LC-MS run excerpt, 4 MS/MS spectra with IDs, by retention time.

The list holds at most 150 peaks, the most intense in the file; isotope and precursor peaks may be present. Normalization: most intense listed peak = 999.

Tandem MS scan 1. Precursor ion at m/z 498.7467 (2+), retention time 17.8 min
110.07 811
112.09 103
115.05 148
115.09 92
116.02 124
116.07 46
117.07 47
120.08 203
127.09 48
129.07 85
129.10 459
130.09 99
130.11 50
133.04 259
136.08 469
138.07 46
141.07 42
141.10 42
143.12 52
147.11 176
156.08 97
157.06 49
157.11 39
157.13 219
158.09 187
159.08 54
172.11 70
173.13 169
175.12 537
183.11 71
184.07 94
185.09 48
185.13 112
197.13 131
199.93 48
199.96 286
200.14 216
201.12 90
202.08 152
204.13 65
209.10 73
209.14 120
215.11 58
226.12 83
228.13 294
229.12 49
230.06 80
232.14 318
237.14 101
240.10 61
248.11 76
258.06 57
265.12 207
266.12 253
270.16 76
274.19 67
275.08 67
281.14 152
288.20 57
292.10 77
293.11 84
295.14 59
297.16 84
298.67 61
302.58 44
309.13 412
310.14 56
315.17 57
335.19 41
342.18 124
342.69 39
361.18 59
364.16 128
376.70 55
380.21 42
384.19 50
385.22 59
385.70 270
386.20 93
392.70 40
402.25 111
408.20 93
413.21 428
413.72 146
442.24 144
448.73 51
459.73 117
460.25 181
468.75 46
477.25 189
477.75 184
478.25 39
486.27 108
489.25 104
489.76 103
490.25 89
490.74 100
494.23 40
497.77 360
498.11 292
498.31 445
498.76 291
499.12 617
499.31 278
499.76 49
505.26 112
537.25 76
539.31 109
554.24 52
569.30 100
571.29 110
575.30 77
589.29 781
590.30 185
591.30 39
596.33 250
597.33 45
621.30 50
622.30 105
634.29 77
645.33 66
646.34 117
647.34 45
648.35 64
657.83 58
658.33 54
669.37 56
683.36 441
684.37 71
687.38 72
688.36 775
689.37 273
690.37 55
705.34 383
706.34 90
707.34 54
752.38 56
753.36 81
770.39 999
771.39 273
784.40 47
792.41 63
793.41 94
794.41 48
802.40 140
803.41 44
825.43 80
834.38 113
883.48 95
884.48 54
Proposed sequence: [Carbamyl]-GAHVEVEGR, high
Peak annotations:
| m/z | ion |
|---|---|
| 175.12 | y1 |
| 232.14 | y2 |
| 361.18 | y3 |
| 460.25 | y4 |
| 589.29 | y5 |
| 688.36 | y6 |
| 825.43 | y7 |
| 413.21 | y7 2+ |
| 448.73 | y8 2+ |
| 309.13 | b3 |
| 408.20 | b4 |
| 537.25 | b5 |
| 157.11 | y1-H2O |
| 158.09 | y1-NH3 |
| 215.11 | y2-NH3 |
| 442.24 | y4-H2O |
| 571.29 | y5-H2O |
| 281.14 | a3 |
| 380.21 | a4 |
| 110.07 | imm H |
| 112.09 | imm R-NH3 |
| 310.14 | b3 isotope |
| 413.72 | y7 2+ isotope |
| 590.30 | y5 isotope |
| 591.30 | y5 2nd isotope |
| 689.37 | y6 isotope |
| 690.37 | y6 2nd isotope |

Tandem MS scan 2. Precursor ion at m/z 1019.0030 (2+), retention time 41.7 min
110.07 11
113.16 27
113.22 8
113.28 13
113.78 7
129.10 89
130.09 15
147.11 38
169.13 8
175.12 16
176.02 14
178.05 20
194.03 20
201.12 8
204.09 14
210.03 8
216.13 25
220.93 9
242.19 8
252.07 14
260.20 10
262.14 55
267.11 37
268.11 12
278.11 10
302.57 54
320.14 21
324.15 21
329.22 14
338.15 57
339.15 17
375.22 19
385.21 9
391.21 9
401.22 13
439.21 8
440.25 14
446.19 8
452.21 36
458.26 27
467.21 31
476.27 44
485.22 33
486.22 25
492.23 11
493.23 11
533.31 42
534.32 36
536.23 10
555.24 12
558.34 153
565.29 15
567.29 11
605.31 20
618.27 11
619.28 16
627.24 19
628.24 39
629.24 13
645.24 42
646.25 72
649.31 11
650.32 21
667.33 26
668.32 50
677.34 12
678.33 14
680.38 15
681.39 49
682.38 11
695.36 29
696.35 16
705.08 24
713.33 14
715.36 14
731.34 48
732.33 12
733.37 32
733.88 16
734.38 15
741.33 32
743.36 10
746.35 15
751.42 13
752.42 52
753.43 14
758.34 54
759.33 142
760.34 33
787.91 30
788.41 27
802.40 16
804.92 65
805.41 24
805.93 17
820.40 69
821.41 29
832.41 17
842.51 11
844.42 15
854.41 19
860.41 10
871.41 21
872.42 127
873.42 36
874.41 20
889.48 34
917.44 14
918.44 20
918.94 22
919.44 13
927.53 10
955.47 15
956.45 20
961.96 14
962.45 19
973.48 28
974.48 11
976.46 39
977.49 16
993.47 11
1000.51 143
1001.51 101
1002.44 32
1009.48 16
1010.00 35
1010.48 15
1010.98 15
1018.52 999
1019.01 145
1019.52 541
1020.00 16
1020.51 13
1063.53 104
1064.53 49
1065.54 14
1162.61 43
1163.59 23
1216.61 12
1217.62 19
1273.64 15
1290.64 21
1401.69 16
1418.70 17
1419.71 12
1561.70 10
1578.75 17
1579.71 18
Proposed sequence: ISKEC[Carbamidomethyl]QQVSGVSQETIDK picked at isotope +1, very high
Peak annotations:
| m/z | ion |
|---|---|
| 147.11 | y1 |
| 262.14 | y2 |
| 375.22 | y3 |
| 476.27 | y4 |
| 605.31 | y5 |
| 733.37 | y6 |
| 820.40 | y7 |
| 1063.53 | y10 |
| 1162.61 | y11 |
| 1290.64 | y12 |
| 1418.70 | y13 |
| 1578.75 | y14 |
| 854.41 | y15 2+ |
| 918.44 | y16 2+ |
| 961.96 | y17 2+ |
| 201.12 | b2 |
| 329.22 | b3 |
| 458.26 | b4 |
| 746.35 | b6 |
| 973.48 | b8 |
| 1216.61 | b11 |
| 129.10 | y1-H2O |
| 130.09 | y1-NH3 |
| 715.36 | y6-H2O |
| 802.40 | y7-H2O |
| 1273.64 | y12-NH3 |
| 1401.69 | y13-NH3 |
| 1561.70 | y14-NH3 |
| 440.25 | b4-H2O |
| 955.47 | b8-H2O |
| 956.45 | b8-NH3 |
| 1009.48 | p-H2O 2+ |
| 1010.00 | p-NH3 2+ |
| 734.38 | y6 isotope |
| 821.41 | y7 isotope |
| 918.94 | y16 2+ isotope |
| 974.48 | b8 isotope |
| 1064.53 | y10 isotope |
| 1065.54 | y10 2nd isotope |
| 1217.62 | b11 isotope |
| 1419.71 | y13 isotope |

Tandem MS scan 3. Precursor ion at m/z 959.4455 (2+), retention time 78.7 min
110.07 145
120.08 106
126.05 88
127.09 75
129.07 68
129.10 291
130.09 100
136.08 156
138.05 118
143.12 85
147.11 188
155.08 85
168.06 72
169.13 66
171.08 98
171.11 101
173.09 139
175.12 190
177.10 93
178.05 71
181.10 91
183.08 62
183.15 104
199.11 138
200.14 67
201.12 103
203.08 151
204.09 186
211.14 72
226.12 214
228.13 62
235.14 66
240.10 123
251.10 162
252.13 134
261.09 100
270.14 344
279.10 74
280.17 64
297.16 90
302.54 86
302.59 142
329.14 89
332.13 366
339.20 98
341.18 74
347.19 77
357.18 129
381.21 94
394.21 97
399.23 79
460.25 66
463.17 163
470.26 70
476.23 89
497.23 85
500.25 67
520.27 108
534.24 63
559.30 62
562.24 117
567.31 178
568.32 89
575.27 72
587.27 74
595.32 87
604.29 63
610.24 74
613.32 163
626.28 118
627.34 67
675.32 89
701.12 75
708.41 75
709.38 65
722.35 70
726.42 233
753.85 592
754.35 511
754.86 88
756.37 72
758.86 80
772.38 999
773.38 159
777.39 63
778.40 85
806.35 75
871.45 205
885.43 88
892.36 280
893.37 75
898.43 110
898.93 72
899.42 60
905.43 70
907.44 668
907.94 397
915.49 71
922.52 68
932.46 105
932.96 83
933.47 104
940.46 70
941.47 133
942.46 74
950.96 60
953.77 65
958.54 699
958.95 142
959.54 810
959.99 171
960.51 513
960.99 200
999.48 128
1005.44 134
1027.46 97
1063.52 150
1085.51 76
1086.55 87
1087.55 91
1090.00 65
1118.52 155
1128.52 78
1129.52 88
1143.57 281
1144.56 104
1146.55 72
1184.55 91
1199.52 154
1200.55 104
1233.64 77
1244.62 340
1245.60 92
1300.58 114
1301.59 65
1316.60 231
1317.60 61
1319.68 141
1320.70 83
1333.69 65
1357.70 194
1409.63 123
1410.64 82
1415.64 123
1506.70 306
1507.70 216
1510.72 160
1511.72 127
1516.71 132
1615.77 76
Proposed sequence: DYQPLTAENYYQQQR picked at isotope +1, high
Peak annotations:
| m/z | ion |
|---|---|
| 175.12 | y1 |
| 559.30 | y4 |
| 722.35 | y5 |
| 885.43 | y6 |
| 999.48 | y7 |
| 1128.52 | y8 |
| 1199.52 | y9 |
| 1300.58 | y10 |
| 1510.72 | y12 |
| 279.10 | b2 |
| 261.09 | b2-H2O |
| 251.10 | a2 |
| 958.95 | p 2+ |
| 136.08 | imm Y |
| 1129.52 | y8 isotope |
| 1301.59 | y10 isotope |
| 1511.72 | y12 isotope |

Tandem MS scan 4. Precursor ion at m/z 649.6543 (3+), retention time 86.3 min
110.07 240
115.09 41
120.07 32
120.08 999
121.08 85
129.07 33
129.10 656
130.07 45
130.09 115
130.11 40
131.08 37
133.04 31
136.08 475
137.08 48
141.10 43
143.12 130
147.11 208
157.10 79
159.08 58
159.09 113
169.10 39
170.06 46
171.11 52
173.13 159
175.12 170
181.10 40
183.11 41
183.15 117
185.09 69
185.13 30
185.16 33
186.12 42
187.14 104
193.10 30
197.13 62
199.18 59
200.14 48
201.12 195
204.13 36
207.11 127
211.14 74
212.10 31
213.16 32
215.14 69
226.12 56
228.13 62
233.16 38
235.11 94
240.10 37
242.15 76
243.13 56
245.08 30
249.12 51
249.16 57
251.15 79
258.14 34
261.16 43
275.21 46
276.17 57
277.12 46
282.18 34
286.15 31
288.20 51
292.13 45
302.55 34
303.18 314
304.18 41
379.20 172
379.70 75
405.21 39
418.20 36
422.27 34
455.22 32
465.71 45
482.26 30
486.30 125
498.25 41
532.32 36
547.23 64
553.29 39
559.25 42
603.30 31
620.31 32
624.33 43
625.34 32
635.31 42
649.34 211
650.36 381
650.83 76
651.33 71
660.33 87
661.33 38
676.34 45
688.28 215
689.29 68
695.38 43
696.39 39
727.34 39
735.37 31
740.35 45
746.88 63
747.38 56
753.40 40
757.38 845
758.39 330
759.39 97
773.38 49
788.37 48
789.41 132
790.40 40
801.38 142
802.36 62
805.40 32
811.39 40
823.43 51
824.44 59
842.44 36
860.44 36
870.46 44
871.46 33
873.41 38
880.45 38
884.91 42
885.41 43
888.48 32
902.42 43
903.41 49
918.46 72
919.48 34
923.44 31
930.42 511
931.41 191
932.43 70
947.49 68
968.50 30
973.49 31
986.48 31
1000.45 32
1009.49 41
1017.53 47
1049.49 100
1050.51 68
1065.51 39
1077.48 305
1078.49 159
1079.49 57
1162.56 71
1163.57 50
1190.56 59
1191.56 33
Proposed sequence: REGSEEIEFIPLEDQR, very high
Peak annotations:
| m/z | ion |
|---|---|
| 175.12 | y1 |
| 303.18 | y2 |
| 418.20 | y3 |
| 660.33 | y5 |
| 757.38 | y6 |
| 379.20 | y6 2+ |
| 870.46 | y7 |
| 1017.53 | y8 |
| 286.15 | b2 |
| 559.25 | b5 |
| 801.38 | b7 |
| 930.42 | b8 |
| 465.71 | b8 2+ |
| 1077.48 | b9 |
| 1190.56 | b10 |
| 635.31 | b11-H2O 2+ |
| 773.38 | a7 |
| 902.42 | a8 |
| 1049.49 | a9 |
| 120.08 | imm F |
| 121.08 | imm F isotope |
| 304.18 | y2 isotope |
| 379.70 | y6 2+ isotope |
| 661.33 | y5 isotope |
| 758.39 | y6 isotope |
| 759.39 | y6 2nd isotope |
| 871.46 | y7 isotope |
| 931.41 | b8 isotope |
| 932.43 | b8 2nd isotope |
| 1050.51 | a9 isotope |
| 1078.49 | b9 isotope |
| 1079.49 | b9 2nd isotope |
| 1191.56 | b10 isotope |

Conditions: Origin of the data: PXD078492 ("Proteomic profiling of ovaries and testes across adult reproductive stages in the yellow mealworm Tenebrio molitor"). The analysed material came from Tenebrio molitor. The sample: material: ovary; time: 1 days post-eclosion. Digestion protease: trypsin. Instrument = Q Exactive HF; fragmentation = HCD.